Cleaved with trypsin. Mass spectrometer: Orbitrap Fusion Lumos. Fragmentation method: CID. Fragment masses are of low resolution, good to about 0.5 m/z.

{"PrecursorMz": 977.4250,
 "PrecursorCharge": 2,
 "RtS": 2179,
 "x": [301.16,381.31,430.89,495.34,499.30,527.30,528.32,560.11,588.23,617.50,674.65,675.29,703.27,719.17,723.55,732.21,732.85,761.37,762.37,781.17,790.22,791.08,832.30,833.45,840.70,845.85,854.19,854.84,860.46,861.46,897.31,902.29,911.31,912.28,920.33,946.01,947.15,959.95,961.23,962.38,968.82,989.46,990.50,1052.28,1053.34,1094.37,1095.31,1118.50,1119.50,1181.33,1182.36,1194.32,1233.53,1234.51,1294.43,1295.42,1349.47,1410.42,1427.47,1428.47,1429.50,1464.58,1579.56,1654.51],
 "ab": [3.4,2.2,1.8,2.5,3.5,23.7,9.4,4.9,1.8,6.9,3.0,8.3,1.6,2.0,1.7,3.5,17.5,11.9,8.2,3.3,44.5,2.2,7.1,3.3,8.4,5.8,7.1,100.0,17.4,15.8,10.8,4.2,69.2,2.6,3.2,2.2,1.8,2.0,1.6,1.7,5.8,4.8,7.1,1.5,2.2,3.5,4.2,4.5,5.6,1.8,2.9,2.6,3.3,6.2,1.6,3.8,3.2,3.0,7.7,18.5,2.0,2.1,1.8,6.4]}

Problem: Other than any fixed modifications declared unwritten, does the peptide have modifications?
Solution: Yep: a TMT 6/10/11-plex tag on the N-terminus.

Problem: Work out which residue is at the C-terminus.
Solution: Aspartate (D).

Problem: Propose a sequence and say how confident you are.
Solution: [TMT6plex]-APEPHVEEDDDDELD 0.99

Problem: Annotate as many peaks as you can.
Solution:
- 1094.37: y9
- 1427.47: y12
- 301.16: b1
- 527.30: b3
- 761.37: b5
- 860.46: b6
- 989.46: b7
- 1118.50: b8
- 1233.53: b9
- 675.29: b10++
- 790.22: b12++
- 854.84: b13++
- 911.31: b14++
- 499.30: a3
- 528.32: b3 isotope

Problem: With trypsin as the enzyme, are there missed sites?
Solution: Missed sites: 0.

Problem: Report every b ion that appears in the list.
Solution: b1, b3, b5, b6, b7, b8, b9, b10, b12, b13 and b14.

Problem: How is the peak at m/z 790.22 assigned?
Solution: Identity of m/z 790.22: b12++ - the first 12 residues (APEPHVEEDDDD), charge 2+.